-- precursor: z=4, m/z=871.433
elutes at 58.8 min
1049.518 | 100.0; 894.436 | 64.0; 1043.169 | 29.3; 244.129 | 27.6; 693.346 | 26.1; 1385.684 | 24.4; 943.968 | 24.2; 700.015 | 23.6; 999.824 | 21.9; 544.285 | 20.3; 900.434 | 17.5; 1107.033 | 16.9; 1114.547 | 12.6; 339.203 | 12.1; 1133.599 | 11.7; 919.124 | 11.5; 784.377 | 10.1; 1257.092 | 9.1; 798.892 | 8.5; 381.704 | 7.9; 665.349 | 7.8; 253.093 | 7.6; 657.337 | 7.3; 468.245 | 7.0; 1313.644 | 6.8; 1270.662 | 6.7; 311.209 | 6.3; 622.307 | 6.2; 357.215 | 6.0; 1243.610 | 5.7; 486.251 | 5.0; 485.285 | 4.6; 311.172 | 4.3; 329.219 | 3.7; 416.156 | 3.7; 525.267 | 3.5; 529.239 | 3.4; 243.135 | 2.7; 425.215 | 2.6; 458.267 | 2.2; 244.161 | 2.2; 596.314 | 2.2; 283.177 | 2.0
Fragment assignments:
| m/z | ion |
|---|---|
| 381.704 | y(6)^2 |
| 544.285 | y(9)^2 +PVE |
| 665.349 | y(11)^2 +LE |
| 894.436 | y(16)^2 |
| 943.968 | y(17)^2 +V |
| 1049.518 | y(19)^2 +PN |
| 700.015 | y(19)^3 |
| 1107.033 | y(20)^2 +D |
| 1257.092 | y(22)^2 +YH |
| 1313.644 | y(23)^2 +L |
| 999.824 | y(26)^3 +GWK |
| 244.129 | b(3) +AAT |
| 357.215 | b(4) +L |
| 486.251 | b(5) +E |
| 1133.599 | b(10) |
| 1270.662 | b(11) +H |
| 1385.684 | b(12) +D |
| 693.346 | b(12)^2 |
| 798.892 | b(14)^2 +PN |
| 339.203 | b(4)-H2O |
| 468.245 | b(5)-H2O |
| 525.267 | b(6)-H2O |
| 329.219 | a(4) |
| 243.135 | int. LE |
| 253.093 | int. HD |
| 311.172 | int. PNV |
| 416.156 | int. YHD |
| 425.215 | int. PNVN |
| 485.285 | int. GWKL |
| 529.239 | int. LYHD |
Rank 1: AATLEGWKLYHDPNVNGGTELEPVEGNPYRR, very likely, 90%
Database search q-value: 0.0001 | Species: Mus musculus | Residues whose order the peaks leave open: A1-T3, G6-K8, P13-N14, N16-E20, L21-E22, P23-E25, G26-R31

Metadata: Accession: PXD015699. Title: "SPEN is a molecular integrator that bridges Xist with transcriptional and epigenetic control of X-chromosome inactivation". This sample is of Mus musculus origin. Proteins were proteolysed with trypsin. The instrument in this experiment was Q Exactive HF-X; ions were fragmented by HCD.